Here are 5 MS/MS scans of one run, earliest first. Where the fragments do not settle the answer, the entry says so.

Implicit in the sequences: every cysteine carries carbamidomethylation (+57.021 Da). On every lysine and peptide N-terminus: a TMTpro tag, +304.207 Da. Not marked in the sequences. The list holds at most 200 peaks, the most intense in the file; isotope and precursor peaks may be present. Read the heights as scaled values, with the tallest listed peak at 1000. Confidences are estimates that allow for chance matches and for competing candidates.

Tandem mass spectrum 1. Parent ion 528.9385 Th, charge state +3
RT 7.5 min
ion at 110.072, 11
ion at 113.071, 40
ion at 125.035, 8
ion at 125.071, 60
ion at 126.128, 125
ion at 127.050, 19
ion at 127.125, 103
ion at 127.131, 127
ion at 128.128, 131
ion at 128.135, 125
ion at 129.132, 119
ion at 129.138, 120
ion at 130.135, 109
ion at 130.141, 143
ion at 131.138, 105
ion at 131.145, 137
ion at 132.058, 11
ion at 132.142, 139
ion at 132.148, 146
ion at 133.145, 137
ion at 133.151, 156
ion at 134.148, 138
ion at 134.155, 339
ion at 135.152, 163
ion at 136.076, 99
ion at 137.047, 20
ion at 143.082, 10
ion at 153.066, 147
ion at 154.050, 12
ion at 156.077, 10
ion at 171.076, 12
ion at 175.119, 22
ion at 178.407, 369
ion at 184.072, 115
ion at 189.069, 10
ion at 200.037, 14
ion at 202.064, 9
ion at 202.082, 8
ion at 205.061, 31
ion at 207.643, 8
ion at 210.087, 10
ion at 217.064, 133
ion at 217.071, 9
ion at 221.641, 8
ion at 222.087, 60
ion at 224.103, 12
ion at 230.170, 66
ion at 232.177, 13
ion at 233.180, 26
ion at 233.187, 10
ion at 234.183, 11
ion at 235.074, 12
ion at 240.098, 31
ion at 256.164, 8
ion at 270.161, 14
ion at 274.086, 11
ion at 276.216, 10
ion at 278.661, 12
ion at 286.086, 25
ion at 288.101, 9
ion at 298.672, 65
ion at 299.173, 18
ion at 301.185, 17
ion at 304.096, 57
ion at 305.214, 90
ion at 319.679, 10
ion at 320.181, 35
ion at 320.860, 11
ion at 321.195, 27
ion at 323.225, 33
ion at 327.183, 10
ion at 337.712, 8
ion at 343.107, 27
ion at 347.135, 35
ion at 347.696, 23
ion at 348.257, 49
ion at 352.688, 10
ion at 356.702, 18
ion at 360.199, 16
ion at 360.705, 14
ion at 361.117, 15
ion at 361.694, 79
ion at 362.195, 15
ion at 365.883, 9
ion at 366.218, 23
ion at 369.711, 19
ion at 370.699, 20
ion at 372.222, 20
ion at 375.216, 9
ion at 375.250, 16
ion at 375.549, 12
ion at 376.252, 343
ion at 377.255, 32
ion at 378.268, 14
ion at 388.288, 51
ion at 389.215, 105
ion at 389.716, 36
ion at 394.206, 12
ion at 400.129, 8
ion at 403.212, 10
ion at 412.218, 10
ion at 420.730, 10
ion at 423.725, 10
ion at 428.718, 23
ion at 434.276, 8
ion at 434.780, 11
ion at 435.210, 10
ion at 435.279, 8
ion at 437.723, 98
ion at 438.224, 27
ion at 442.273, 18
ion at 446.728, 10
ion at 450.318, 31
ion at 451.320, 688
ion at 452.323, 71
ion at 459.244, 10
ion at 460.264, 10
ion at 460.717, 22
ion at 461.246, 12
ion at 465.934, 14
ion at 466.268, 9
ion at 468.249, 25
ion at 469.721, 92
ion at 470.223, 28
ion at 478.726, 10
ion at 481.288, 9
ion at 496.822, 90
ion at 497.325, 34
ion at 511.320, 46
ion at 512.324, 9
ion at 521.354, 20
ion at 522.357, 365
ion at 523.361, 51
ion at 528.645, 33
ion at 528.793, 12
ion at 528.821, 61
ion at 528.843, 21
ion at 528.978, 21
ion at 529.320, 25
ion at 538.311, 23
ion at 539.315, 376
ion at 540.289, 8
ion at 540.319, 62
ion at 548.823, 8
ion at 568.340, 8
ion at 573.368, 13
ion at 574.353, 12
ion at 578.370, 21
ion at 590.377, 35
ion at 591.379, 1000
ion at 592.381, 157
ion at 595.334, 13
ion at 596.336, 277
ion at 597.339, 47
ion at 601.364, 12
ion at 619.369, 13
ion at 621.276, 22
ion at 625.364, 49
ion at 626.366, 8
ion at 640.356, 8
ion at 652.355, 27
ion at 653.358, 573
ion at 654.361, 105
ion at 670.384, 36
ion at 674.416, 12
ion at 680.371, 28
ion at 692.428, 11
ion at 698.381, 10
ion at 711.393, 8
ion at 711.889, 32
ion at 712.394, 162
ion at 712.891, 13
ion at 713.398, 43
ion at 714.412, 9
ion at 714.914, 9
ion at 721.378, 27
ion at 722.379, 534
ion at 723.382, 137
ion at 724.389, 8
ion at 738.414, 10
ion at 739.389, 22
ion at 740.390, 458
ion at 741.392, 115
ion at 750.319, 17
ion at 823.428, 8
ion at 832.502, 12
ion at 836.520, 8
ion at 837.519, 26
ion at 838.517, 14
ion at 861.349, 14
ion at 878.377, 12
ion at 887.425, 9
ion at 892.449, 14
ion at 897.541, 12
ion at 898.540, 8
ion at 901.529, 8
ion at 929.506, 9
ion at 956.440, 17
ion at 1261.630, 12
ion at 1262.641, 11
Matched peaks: no assignments
Putative peptide: no peptide assigned

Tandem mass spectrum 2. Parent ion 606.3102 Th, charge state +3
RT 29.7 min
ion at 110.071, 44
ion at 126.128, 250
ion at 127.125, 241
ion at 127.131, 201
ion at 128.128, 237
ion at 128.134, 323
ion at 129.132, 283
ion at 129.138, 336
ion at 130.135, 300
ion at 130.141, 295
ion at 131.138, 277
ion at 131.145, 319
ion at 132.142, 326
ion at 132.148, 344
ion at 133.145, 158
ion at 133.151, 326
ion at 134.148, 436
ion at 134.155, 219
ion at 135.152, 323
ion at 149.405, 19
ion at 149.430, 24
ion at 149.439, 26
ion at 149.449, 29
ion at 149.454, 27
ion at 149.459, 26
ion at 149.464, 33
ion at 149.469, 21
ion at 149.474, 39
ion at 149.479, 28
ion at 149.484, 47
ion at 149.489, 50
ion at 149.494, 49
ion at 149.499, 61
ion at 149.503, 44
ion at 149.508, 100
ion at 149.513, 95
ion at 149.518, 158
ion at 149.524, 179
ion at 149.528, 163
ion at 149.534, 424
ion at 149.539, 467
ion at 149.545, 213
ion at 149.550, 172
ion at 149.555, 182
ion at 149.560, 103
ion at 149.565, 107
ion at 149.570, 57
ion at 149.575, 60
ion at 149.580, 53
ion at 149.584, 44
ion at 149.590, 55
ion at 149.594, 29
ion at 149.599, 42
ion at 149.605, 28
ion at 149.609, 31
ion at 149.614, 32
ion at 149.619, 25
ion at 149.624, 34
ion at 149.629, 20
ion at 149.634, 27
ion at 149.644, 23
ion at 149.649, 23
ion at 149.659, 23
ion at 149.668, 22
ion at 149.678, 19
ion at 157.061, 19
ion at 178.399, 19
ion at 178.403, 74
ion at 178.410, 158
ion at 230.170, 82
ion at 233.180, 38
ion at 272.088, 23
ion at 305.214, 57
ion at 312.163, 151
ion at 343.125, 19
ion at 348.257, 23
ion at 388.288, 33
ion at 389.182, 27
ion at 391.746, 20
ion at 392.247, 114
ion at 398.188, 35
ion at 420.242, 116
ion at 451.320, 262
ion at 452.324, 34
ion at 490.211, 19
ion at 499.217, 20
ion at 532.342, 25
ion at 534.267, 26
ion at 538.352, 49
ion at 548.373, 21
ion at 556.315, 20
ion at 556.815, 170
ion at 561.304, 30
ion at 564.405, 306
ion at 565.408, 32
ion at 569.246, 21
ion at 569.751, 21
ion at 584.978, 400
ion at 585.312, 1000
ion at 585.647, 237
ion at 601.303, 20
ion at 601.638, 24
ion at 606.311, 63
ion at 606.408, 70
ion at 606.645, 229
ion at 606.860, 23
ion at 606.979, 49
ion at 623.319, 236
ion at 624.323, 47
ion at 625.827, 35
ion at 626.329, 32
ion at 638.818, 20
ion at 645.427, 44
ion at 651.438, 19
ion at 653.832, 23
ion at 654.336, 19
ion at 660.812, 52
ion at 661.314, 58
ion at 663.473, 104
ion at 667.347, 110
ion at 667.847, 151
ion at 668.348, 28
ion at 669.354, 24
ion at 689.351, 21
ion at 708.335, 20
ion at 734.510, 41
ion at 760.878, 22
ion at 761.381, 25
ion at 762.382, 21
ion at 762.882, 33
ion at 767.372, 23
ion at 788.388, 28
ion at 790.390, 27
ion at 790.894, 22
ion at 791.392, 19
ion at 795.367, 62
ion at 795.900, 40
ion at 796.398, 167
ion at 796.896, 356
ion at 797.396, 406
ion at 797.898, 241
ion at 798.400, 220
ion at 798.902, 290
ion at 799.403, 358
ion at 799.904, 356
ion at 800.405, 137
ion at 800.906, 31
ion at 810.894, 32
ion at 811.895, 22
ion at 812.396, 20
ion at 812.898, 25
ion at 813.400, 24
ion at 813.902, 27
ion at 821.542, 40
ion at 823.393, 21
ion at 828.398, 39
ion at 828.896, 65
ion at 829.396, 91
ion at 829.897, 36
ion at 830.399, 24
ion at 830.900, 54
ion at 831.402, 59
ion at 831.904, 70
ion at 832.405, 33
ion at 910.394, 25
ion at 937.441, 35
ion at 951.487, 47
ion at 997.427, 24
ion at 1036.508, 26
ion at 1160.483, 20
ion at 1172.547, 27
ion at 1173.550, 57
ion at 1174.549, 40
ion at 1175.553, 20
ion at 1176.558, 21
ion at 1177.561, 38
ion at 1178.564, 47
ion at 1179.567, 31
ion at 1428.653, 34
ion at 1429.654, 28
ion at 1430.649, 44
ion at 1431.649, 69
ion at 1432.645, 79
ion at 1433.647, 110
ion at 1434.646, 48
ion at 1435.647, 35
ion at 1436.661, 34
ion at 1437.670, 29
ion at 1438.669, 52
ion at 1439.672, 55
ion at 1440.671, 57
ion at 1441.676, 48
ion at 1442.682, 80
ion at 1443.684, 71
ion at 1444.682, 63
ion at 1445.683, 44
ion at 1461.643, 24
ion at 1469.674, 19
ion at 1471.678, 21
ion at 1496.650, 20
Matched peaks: no assignments
Putative peptide: unassigned

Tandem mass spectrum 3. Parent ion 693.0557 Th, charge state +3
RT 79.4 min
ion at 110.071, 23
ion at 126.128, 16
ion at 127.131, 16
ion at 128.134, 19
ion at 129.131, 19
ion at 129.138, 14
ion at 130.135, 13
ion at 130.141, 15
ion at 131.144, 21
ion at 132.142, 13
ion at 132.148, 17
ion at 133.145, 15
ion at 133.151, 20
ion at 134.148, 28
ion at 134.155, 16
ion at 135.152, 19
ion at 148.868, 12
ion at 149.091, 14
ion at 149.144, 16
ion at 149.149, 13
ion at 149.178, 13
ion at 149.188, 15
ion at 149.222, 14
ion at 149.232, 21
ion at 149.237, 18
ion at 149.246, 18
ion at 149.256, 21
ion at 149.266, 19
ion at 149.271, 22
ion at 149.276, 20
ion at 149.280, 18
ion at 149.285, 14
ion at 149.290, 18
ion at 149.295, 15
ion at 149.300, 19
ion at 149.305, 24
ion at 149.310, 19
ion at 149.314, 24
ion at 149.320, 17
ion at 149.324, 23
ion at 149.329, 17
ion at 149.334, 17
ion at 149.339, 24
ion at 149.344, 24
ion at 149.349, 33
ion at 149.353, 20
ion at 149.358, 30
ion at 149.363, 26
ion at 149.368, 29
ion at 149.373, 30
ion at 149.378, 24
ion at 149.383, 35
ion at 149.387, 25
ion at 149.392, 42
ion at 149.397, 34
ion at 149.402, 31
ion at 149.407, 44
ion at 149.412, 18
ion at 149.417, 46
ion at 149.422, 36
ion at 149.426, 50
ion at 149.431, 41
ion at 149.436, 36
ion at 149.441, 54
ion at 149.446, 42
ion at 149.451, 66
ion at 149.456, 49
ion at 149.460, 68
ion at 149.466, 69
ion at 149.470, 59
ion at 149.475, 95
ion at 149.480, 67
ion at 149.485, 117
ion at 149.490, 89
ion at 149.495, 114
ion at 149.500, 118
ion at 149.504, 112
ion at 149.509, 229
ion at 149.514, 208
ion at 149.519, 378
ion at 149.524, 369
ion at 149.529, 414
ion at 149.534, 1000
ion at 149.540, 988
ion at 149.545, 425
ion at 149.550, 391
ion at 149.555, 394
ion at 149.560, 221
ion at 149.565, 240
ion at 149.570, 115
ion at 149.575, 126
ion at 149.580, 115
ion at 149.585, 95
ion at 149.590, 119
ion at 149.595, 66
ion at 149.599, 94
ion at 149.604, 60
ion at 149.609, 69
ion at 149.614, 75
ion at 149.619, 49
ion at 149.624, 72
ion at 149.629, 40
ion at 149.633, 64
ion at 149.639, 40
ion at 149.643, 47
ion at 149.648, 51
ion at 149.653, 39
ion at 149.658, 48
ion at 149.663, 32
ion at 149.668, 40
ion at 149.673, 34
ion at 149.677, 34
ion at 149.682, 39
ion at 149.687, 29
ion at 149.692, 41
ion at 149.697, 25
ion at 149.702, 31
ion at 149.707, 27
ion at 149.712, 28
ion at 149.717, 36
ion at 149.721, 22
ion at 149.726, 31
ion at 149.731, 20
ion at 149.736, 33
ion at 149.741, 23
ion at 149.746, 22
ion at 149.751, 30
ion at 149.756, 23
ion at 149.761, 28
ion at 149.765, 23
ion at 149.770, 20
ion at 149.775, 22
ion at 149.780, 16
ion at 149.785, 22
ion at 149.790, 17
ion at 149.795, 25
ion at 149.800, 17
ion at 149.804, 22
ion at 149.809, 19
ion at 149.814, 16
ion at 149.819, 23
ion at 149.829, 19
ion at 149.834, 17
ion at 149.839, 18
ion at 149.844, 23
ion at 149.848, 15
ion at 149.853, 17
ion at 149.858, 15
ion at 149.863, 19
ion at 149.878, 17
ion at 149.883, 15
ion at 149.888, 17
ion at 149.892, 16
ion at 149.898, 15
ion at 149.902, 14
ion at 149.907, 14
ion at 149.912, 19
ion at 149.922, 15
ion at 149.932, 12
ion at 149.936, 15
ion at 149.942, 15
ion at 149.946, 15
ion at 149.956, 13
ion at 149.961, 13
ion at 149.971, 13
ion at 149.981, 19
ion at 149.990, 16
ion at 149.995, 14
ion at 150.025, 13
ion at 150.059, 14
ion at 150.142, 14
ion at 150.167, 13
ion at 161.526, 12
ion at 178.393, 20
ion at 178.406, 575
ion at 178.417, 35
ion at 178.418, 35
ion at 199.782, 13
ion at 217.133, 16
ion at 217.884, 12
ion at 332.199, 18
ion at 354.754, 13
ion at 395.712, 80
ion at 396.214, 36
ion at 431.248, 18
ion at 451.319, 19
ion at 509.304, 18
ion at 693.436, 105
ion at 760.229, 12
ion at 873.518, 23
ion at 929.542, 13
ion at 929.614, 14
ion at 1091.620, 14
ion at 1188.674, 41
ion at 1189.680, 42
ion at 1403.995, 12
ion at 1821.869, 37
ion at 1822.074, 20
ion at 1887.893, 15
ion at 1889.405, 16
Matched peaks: no assignments
Putative peptide: no peptide assigned

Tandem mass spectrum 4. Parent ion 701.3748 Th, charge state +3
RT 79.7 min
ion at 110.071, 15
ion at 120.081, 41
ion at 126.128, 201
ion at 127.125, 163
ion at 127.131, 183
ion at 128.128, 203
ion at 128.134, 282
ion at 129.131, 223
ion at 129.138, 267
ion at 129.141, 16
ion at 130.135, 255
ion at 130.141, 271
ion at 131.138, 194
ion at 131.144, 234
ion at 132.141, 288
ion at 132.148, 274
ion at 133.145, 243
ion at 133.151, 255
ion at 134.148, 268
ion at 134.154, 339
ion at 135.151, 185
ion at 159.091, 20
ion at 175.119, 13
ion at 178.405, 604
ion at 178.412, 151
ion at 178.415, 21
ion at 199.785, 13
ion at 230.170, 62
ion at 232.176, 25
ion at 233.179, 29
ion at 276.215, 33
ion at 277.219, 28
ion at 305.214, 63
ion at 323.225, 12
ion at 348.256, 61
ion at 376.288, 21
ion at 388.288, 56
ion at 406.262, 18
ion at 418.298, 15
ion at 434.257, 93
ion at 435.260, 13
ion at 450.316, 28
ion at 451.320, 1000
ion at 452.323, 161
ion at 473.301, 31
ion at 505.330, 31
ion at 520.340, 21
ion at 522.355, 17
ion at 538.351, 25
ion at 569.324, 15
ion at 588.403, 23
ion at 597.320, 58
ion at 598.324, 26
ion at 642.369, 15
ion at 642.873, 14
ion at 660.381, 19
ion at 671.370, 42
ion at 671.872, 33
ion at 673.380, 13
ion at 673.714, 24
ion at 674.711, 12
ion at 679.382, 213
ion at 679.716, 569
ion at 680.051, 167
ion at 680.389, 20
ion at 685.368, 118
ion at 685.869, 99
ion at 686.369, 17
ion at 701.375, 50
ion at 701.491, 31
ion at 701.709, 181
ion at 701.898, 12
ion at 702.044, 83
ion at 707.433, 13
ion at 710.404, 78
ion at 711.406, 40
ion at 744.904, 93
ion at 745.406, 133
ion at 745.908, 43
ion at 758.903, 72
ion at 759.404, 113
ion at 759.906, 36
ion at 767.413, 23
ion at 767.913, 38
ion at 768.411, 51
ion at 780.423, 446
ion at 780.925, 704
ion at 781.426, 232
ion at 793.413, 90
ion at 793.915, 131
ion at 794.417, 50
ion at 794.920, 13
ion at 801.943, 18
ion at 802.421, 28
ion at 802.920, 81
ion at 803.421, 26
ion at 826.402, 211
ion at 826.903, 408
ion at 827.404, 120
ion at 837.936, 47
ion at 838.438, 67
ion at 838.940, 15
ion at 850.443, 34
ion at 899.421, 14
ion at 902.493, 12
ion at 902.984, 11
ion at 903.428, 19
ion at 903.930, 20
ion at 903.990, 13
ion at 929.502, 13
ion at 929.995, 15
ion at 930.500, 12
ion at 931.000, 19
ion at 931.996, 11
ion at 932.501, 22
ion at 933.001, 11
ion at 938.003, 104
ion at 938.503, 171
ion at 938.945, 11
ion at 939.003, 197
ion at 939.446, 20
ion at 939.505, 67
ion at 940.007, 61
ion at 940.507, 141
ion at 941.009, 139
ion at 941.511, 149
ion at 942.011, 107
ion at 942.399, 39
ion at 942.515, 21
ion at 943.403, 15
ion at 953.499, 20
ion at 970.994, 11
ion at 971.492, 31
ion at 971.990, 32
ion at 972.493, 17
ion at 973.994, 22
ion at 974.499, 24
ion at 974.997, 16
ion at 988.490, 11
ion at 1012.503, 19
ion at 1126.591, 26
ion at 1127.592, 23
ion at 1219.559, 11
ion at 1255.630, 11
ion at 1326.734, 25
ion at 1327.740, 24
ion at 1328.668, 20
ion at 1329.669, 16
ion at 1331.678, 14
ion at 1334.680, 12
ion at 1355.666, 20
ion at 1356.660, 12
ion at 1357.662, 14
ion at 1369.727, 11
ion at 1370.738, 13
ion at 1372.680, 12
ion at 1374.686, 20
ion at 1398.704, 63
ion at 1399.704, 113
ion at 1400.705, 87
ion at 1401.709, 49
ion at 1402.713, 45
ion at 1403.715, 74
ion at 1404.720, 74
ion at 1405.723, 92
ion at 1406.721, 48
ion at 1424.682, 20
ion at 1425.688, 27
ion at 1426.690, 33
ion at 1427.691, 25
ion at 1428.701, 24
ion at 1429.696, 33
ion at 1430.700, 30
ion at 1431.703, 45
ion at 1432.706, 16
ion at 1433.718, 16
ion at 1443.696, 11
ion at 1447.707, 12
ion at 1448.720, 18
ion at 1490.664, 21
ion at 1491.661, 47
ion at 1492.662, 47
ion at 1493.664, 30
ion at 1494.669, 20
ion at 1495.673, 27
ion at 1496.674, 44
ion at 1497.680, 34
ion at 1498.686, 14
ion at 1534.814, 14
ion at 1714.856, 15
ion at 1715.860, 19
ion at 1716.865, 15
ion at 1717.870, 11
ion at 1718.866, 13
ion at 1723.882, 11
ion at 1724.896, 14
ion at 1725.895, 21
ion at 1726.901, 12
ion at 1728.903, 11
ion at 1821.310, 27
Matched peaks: no assignments
Putative peptide: none found

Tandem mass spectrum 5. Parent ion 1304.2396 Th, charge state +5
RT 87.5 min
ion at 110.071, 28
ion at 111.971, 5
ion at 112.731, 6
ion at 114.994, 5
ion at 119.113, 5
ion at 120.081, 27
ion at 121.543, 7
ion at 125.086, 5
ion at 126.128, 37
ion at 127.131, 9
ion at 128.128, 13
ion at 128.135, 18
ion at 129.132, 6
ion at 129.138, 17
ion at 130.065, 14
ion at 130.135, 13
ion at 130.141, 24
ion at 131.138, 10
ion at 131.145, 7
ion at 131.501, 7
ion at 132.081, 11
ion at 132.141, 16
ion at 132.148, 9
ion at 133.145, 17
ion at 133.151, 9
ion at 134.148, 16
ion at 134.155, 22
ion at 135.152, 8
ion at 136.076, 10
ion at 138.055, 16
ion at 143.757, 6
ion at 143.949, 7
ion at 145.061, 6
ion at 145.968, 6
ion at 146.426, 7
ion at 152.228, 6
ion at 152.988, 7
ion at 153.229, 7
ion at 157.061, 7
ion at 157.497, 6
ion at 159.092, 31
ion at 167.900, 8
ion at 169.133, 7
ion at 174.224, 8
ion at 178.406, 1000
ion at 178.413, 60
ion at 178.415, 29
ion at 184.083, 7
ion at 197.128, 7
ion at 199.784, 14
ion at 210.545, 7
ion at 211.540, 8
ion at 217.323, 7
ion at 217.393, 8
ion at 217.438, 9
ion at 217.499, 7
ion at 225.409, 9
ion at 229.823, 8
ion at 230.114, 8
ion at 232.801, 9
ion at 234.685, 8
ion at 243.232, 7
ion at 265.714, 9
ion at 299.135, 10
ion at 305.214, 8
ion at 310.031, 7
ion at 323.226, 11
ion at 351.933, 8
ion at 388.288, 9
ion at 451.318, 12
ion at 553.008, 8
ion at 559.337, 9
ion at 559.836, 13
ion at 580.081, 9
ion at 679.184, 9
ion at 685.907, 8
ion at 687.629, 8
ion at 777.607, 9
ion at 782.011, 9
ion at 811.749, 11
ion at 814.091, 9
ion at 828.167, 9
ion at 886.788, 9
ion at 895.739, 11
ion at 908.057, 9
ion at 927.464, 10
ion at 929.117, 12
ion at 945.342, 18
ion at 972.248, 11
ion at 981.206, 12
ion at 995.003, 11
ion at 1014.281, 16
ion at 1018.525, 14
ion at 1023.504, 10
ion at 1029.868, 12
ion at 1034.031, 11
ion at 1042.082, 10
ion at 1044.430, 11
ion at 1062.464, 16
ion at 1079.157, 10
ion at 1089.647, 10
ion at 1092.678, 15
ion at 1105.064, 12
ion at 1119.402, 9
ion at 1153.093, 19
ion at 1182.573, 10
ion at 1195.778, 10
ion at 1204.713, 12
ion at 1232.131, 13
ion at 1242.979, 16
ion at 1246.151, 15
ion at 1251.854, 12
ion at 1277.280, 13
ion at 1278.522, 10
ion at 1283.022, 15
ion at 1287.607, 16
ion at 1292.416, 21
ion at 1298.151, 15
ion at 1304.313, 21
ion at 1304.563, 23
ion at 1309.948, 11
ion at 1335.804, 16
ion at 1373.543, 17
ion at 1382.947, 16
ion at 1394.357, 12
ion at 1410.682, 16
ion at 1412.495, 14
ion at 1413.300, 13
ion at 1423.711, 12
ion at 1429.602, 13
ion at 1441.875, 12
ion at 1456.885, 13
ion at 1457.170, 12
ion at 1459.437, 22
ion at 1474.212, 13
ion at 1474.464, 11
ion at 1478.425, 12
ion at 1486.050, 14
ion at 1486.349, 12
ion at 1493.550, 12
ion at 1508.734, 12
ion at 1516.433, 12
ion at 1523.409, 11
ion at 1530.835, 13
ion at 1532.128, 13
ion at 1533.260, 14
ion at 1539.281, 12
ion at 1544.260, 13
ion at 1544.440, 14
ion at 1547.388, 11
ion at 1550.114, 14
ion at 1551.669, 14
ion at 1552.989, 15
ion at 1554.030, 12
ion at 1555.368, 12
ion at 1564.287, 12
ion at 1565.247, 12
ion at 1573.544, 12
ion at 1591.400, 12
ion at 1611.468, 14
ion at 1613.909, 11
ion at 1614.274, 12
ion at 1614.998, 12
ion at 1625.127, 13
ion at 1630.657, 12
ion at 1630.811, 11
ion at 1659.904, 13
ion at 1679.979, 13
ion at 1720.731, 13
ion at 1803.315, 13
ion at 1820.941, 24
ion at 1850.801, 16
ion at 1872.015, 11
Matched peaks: no assignments
Putative peptide: no peptide assigned

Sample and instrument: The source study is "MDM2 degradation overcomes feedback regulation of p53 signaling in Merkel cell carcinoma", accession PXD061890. In terms of species, the sample is from Homo sapiens. Cells lysed in 8 M urea/EPPS, reduced (TCEP), alkylated (iodoacetamide), methanol-chloroform precipitated, trypsin digested, TMT labelled and fractionated; analysed on Orbitrap Fusion Lumos. Digestion of the proteins employed trypsin. Run on Orbitrap Fusion Lumos, fragmented with HCD.